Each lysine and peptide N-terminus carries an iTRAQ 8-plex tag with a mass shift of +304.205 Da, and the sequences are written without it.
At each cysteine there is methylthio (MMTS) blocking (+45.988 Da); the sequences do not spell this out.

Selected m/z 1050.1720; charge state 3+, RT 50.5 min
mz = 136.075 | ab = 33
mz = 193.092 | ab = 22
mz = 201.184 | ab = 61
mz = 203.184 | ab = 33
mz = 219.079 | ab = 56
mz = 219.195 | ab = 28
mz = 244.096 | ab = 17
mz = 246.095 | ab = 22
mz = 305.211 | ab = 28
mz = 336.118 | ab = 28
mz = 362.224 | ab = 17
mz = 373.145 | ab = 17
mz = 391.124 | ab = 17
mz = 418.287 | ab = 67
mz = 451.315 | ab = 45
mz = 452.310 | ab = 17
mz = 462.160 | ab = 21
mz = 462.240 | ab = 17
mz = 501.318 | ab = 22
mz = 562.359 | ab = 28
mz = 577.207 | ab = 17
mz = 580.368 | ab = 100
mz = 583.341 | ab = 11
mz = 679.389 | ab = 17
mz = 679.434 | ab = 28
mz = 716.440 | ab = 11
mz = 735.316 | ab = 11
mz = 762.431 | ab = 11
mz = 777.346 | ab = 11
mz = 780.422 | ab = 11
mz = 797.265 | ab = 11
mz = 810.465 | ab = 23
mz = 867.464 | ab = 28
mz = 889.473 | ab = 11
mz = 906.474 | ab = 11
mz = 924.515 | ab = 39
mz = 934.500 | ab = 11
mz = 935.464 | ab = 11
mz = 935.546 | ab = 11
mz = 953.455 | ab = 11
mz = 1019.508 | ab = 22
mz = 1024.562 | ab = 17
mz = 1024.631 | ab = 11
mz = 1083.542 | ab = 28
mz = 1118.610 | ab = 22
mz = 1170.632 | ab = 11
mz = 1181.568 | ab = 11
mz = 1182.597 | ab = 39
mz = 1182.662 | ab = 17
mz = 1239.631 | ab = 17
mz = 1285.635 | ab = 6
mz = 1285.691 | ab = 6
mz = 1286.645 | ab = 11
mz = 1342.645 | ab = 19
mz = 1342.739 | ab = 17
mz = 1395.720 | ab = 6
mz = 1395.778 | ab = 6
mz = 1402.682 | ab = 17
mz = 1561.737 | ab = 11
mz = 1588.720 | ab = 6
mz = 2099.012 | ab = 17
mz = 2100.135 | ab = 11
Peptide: IM(+15.99)QSSSEVGYDAM(+15.99)AGDFVNMVEK 99%
Modified residues: oxidation on M2 and oxidation on M13 | Calculated monoisotopic mass: 3147.5024 Da | Species: Homo sapiens
What each peak is: 451.315: y1 +K | 580.368: y2 +E | 679.434: y3 +V | 810.465: y4 +M | 924.515: y5 +N | 1170.632: y7 +FV | 1285.691: y8 +D | 780.422: b4 | 867.464: b5 +S | 1083.542: b7 +SE | 1182.597: b8 +V | 1239.631: b9 +G | 1402.682: b10 +Y | 1588.720: b12 +DA | 562.359: y2-H2O | 1395.720: y10-H2O | 336.118: GYD internal | 136.075: imm Y | 305.211: intact tag

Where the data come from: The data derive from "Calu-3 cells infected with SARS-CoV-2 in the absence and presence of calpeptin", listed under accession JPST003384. Taxon: Homo sapiens. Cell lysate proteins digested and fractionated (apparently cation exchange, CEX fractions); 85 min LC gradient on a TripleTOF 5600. Enzyme: trypsin. The instrument used was TripleTOF 5600.